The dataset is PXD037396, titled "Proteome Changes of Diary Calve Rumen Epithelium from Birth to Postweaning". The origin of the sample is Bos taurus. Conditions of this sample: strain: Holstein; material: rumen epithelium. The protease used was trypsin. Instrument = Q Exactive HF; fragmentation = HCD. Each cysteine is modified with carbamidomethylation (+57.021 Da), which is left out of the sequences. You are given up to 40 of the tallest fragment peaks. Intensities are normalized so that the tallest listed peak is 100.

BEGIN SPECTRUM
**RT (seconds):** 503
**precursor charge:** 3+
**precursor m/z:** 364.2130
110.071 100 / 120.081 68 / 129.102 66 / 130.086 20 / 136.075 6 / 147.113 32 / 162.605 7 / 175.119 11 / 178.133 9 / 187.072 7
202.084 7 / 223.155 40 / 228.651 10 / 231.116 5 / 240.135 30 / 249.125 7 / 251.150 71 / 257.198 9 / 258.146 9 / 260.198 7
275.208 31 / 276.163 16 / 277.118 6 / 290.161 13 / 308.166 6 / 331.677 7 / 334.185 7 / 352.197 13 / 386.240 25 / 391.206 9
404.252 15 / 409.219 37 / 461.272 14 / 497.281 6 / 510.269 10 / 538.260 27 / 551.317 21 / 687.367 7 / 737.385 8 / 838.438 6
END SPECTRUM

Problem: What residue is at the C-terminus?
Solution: Lysine, i.e. K.

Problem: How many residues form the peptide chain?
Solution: Residues: 9.

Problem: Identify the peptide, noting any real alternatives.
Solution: KKFPESNLK
Certainty: 99%

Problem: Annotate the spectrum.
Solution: y1 (147.113); y2 (260.198); y4 (461.272); y6 (687.367); b2 (257.198); b2²⁺ (129.102); y1-NH3 (130.086); F immonium (120.081)
Probably co-isolated: HLTGEFEKK (3+), giving b2 (251.150); y2 (275.208); b3 (352.197); y3 (404.252); b4 (409.219); b5 (538.260); y4 (551.317); y6 (737.385)